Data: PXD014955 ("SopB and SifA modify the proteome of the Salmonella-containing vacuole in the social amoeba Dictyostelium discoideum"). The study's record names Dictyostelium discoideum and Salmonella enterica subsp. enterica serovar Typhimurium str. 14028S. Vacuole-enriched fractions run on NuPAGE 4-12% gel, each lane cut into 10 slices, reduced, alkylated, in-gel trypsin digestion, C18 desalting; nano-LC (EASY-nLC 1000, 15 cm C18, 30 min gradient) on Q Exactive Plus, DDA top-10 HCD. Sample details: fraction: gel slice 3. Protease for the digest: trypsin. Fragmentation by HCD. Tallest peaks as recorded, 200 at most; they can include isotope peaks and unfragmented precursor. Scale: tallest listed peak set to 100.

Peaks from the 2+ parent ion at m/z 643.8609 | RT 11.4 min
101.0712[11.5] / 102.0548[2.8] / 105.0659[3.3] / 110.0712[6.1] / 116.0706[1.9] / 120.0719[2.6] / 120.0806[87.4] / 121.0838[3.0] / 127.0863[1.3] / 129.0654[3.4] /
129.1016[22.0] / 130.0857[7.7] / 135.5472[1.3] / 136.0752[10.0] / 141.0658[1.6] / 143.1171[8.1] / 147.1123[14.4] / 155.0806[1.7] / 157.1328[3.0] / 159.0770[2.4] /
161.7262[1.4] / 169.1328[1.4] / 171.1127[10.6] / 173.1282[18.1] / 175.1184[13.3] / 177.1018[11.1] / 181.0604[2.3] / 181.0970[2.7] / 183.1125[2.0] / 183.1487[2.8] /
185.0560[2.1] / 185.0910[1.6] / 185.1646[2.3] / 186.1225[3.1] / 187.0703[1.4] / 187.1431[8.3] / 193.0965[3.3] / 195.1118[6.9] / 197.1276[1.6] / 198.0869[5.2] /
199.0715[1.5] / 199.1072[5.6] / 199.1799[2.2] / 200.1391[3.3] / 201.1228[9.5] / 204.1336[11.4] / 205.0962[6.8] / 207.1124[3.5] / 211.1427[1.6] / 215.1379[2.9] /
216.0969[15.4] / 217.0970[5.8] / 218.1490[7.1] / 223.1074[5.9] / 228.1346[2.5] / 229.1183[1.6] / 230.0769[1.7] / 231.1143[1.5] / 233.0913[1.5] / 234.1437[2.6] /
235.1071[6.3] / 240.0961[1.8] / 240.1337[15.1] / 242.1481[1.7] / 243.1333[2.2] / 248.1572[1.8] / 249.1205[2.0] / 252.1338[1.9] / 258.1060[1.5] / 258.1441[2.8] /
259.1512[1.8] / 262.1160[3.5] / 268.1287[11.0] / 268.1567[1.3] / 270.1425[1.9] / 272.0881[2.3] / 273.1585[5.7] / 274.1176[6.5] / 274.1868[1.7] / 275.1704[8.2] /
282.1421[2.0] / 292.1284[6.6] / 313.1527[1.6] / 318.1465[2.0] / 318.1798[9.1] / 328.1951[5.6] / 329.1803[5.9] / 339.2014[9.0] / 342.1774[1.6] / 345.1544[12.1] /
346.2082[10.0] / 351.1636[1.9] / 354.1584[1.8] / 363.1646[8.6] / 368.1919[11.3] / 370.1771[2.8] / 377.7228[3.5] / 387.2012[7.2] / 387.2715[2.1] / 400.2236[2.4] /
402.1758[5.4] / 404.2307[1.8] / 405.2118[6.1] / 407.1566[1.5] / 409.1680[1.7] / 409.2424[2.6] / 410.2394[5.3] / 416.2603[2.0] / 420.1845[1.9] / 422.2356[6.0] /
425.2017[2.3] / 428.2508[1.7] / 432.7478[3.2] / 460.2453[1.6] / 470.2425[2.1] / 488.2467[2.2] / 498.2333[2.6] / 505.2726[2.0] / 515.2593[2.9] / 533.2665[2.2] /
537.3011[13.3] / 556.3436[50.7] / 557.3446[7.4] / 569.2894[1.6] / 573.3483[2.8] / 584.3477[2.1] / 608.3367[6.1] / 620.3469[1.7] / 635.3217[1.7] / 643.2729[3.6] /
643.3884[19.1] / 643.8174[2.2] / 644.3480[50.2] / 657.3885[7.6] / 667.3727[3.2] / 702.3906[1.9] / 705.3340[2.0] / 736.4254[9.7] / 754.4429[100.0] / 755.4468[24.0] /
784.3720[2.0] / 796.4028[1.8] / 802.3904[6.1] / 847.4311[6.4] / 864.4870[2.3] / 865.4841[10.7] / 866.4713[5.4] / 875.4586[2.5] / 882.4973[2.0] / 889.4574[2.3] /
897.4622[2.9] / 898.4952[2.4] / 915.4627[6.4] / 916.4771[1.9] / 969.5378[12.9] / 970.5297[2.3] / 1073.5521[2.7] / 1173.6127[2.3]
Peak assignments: 147.1123 (y1), 218.1490 (y2), 346.2082 (y3), 556.3436 (y5), 657.3885 (y6), 754.4429 (y7), 377.7228 (y7 2+), 882.4973 (y8), 969.5378 (y9), 1173.6127 (y11), 171.1127 (b2), 318.1798 (b3), 405.2118 (b4), 533.2665 (b5), 129.1016 (y1-H2O), 130.0857 (y1-NH3), 200.1391 (y2-H2O), 201.1228 (y2-NH3), 328.1951 (y3-H2O), 329.1803 (y3-NH3), 736.4254 (y7-H2O), 864.4870 (y8-H2O), 865.4841 (y8-NH3), 432.7478 (y8-H2O 2+), 387.2012 (b4-H2O), 515.2593 (b5-H2O), 143.1171 (a2), 505.2726 (a5), 177.1018 (internal GF-CO), 181.0970 (internal PT-H2O), 183.1487 (internal PI-CO), 198.0869 (internal SQ-H2O), 199.1072 (internal PT), 205.0962 (internal GF), 207.1124 (internal FS-CO), 211.1427 (internal PI), 216.0969 (internal SQ), 217.0970 (internal FS-H2O), 235.1071 (internal FS), 242.1481 (internal IQ), 274.1176 (internal GFS-H2O), 292.1284 (internal GFS), 339.2014 (internal PIQ), 345.1544 (internal FSQ-H2O), 363.1646 (internal FSQ), 409.2424 (internal PTPI), 410.2394 (internal PIQA), 420.1845 (internal GFSQ), 537.3011 (internal PTPIQ), 608.3367 (internal PTPIQA), 101.0712 (Q immonium), 120.0806 (F immonium), 121.0838 (F immonium isotope), 557.3446 (y5 isotope), 755.4468 (y7 isotope)
Sequence: LGFSQPTPIQAK
Conf.: firm
Chemical formula: C59H95N15O17 | Precursor error: +3.3 ppm | Matched intensity: 60% | Bonds covered: 10 of 11 | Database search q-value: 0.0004 | From protein: Probable ATP-dependent RNA helicase ddx27 (ddx27, Q54TJ4) | Position in protein: 208-219